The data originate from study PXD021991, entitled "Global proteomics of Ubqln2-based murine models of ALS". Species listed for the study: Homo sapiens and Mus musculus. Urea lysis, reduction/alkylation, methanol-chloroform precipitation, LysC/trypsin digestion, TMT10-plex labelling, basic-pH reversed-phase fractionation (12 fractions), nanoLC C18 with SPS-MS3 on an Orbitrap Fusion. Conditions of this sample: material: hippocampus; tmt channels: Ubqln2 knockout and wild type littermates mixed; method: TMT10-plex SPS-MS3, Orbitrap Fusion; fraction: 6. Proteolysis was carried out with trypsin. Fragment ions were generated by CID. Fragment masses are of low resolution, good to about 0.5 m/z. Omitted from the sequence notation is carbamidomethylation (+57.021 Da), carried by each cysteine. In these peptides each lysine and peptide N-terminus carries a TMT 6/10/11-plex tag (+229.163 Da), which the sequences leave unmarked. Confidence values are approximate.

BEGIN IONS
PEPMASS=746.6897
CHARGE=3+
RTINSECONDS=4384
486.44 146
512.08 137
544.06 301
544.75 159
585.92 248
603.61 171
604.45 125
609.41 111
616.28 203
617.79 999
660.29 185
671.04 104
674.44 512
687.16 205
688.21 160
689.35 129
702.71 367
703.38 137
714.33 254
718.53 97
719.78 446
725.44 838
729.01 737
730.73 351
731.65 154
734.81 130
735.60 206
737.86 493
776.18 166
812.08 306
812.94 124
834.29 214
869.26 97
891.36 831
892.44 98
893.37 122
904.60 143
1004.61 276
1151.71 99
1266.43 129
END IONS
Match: M(+15.99)NTNHEDFIGFANAQQR, confident
Mods: oxidation on M1
Chemical formula: C92[13C]4H145N28[15N]O31S
Calculated mass: 2237.0487 Da
Error: -0.6 ppm
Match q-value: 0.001
Precursor neutral mass: 2237.047 Da
Specificity: one end was not made by the enzyme
Peak annotations: 616.28 -> y5, 617.79 -> b8^2, 674.44 -> b9^2, 687.16 -> y6, 702.71 -> b10^2, 776.18 -> b11^2, 812.08 -> b12^2, 834.29 -> y7, 869.26 -> b13^2, 891.36 -> y8, 892.44 -> y8 iso1, 904.60 -> b14^2, 1004.61 -> y9, 1151.71 -> y10, 1266.43 -> y11